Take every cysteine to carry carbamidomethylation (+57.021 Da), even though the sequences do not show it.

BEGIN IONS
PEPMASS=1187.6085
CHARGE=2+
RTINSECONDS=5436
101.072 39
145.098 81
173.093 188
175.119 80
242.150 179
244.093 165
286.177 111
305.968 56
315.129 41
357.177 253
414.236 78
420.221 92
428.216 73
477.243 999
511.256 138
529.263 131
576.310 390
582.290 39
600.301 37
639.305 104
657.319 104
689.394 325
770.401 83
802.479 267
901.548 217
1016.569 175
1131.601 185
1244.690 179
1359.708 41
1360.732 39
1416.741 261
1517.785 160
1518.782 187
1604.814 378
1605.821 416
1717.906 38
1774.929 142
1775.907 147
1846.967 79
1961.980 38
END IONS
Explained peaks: 175.119 [y1 +R], 420.221 [y4 +GST], 477.243 [y5 +G], 576.310 [y6 +V], 689.394 [y7 +L], 802.479 [y8 +L], 901.548 [y9 +V], 1016.569 [y10 +D], 1131.601 [y11 +D], 1244.690 [y12 +I], 1359.708 [y13 +D], 1416.741 [y14 +G], 1517.785 [y15 +T], 1604.814 [y16 +S], 1717.906 [y17 +L], 1774.929 [y18 +G], 173.093 [b2 +TA], 286.177 [b3 +L], 414.236 [b4 +Q], 529.263 [b5 +D], 600.301 [b6 +A], 657.319 [b7 +G], 770.401 [b8 +L], 511.256 [b5-H2O], 582.290 [b6-H2O], 639.305 [b7-H2O], 145.098 [a2], 242.150 [LQ internal], 244.093 [QD internal], 315.129 [QDA internal], 357.177 [LQD internal], 428.216 [ALQD internal], 101.072 [Q immonium], 1518.782 [y15 isotope], 1605.821 [y16 isotope]
Hits:
1) TALQDAGLSTGDIDDVLLVGGSTR	near certain, 99%
Modifications: none
Elemental formula: C99H168N28O39
Calculated mass: 2373.2023 Da
Error: +0.0 ppm
Intensity explained: 95%
Bonds covered: 20 of 23
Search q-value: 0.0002
Source protein: Chaperone protein DnaK (dnaK, Q182E8)
Location: 294-317
Neutral mass: 2373.202 Da
Order taken from the database: T1-A2, G21-T23

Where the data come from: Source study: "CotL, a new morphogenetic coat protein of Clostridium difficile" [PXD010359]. The sample analysed here came from Clostridioides difficile 630. Recorded for this sample: strain: 630; material: spores; extract: total spore proteins, urea 8 M. The protease here was trypsin. The mass spectrometer used was Q Exactive HF, with HCD as the fragmentation method.